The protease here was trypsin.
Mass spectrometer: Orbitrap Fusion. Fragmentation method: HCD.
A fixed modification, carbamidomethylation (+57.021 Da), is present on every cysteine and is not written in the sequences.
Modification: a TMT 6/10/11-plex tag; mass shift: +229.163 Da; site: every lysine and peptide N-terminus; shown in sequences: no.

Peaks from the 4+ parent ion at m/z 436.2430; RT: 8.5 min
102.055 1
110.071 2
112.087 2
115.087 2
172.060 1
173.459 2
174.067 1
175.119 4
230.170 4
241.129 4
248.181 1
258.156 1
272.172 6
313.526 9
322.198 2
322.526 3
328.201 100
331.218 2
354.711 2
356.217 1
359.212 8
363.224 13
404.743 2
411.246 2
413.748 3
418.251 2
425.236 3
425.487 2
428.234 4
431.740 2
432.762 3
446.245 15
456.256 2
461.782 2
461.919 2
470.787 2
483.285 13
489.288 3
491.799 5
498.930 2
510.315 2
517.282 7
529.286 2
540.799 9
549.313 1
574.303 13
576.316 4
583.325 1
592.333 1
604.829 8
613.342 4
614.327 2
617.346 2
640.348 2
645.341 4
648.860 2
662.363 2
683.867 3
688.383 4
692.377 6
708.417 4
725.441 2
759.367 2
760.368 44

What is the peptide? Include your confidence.
* ESAGADTRPTVRPR, probability 99%

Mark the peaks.
102.055 = E immonium; 112.087 = R-NH3 immonium; 175.119 = y1; 230.170 = whole tag; 258.156 = internal TR; 272.172 = y2; 328.201 = y8³⁺; 331.218 = a1; 354.711 = y6-NH3²⁺; 359.212 = b1; 363.224 = y6²⁺; 411.246 = y3-NH3; 418.251 = a2; 428.234 = b2-H2O; 431.740 = precursor-H2O⁴⁺; 432.762 = y7-NH3²⁺; 446.245 = b2; 456.256 = internal TRPT; 461.919 = y13³⁺; 483.285 = y8-NH3²⁺; 489.288 = a3; 491.799 = y8²⁺; 510.315 = y4-NH3; 517.282 = b3; 540.799 = y9-NH3²⁺; 549.313 = y9²⁺; 574.303 = b4; 576.316 = y10-NH3²⁺; 604.829 = y11-NH3²⁺; 613.342 = y11²⁺; 617.346 = a5; 640.348 = y12-NH3²⁺; 645.341 = b5; 648.860 = y12²⁺; 683.867 = y13-NH3²⁺; 692.377 = y13²⁺; 708.417 = y6-NH3; 725.441 = y6; 760.368 = b6

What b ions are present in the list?
b1, b2, b3, b4, b5 and b6.

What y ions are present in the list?
y1, y2, y6, y8, y9, y11, y12 and y13.

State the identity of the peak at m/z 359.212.
The identity of the m/z 359.212 peak is b1: the first residue (E), charge 1+.

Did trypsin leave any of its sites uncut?
There are none.